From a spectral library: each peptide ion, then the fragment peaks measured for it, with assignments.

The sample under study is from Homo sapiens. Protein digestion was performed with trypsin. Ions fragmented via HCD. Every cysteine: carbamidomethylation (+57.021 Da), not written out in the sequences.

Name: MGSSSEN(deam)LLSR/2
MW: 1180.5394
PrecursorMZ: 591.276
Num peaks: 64
129.066 4
129.102 21
130.086 5
136.076 15
141.102 12
143.118 32
147.113 5
157.061 4 SS-H2O internal
161.074 15 a2
169.098 31
171.113 32
175.072 6 SS internal
175.119 24 y1
189.070 60 b2
201.124 5 LS internal
217.082 4 SE internal
225.160 10
226.083 5
243.109 5
258.092 10 b3-H2O
260.197 5
262.152 56 y2
270.181 5
276.102 38 b3
298.140 31
317.129 6
327.114 8
345.123 25 b4-H2O
360.201 5
363.135 5 b4
375.235 45 y3
431.240 6
432.153 4 b5-H2O
441.734 16
446.273 13
479.235 11
485.955 11
488.320 47 y4
505.255 5
561.299 10
564.261 5
582.276 11 precursor-H2O 2+
582.778 13 precursor-H2O 2+ 13C
603.347 56 y5
617.317 4
690.343 18
732.392 49 y6
785.408 19
818.438 6
819.423 75 y7
821.399 5
853.405 19
870.434 11
882.459 41
905.480 5
906.457 63 y8
910.425 41
957.468 5
993.485 61 y9
1009.489 21
1032.500 14 y10-H2O
1033.520 4
1049.525 11
1050.509 100 y10
How sure: very high

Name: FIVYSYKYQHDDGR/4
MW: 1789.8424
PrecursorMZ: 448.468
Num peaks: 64
101.071 3 immonium Q
102.055 3
103.055 5
110.072 11 immonium H
115.087 3
119.049 3
120.081 100 immonium F
129.066 3
129.102 48
130.065 2
130.086 5
132.081 5
133.061 3
136.076 59 immonium Y
141.066 5
143.118 4
147.113 5
149.024 6
158.092 3 y1-NH3
159.092 3
175.119 14 y1
185.165 11 IV-CO internal
187.087 3
197.128 3
199.180 4
208.953 7
210.950 5
213.160 3 IV internal
216.114 5
223.107 10 YS-CO internal
226.118 4
232.140 22 y2
233.165 17 a2
235.144 10
244.130 3
249.159 5
251.103 3 YS internal
261.160 3 b2
272.171 2
275.207 3
292.164 4 YK internal
303.213 4
320.919 5
347.166 7 y3
360.029 6
361.027 10
362.027 13
363.025 5
412.291 7
459.708 3
462.193 5 y4
509.737 4 y8 2+
524.251 3
591.273 3 y9 2+
599.252 9 y5
606.308 6
634.785 6 y10 2+
710.275 3
716.316 4 y11 2+
727.309 8 y6
771.389 4
778.342 3
890.374 15 y7
1018.470 4 y8
How sure: very high